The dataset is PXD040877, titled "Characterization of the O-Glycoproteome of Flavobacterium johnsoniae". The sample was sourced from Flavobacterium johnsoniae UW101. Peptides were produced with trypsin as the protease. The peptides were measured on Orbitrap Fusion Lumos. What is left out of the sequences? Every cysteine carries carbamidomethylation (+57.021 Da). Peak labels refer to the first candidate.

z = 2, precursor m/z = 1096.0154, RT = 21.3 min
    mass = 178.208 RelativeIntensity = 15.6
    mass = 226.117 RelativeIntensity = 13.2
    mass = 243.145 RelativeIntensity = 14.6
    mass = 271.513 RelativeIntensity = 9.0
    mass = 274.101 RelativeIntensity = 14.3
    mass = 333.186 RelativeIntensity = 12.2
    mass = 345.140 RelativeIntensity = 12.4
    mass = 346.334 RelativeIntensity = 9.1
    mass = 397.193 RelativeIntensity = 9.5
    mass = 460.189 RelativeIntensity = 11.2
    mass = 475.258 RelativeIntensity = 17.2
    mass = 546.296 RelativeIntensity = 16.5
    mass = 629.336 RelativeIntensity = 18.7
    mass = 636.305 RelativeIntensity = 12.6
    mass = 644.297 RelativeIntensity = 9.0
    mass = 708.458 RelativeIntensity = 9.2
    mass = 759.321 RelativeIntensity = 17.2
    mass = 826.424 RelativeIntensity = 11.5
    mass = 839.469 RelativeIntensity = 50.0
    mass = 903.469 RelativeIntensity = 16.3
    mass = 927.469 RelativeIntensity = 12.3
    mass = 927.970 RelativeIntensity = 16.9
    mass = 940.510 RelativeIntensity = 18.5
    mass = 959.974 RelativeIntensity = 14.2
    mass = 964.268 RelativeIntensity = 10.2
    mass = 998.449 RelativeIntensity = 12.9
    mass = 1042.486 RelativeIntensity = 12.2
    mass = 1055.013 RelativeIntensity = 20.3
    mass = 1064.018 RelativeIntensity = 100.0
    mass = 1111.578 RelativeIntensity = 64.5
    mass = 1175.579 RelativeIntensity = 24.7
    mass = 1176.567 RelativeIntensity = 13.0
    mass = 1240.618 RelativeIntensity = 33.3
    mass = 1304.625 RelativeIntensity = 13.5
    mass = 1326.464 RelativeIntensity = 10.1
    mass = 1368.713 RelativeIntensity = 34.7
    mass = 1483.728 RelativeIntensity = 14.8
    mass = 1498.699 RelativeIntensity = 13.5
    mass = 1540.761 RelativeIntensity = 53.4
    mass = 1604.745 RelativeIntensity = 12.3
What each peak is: y3 (333.186), y5 (475.258), y6 (546.296), y9 (903.469), y12 (1175.579), y13 (1304.625), y16 (1604.745), b3 (274.101), b4 (345.140), b7 (644.297), b8 (759.321), b15 (1498.699), y7-CH4SO (629.336), y9-CH4SO (839.469), y10-CH4SO (940.510), y12-CH4SO (1111.578), y13-CH4SO (1240.618), y14-CH4SO (1368.713), y16-CH4SO (1540.761), b10-H2O (998.449), parent-CH4SO^2 (1064.018)
Matches:
1. GTDANKGDKEGNTPLM(ox)AAASAR | 0.99
Formula: C87H147N29O35S
Precursor mass error: -7.9 ppm
Explained intensity: 70%
Cleavages seen: 12 of 21
Protein match: Ankyrin (Fjoh_4067, A5FCJ6)
Position in protein: 284-305
Organism: Flavobacterium johnsoniae
Order taken from the database: G1-D3, N5-K6, G11-T13, P14-L15, S20-R22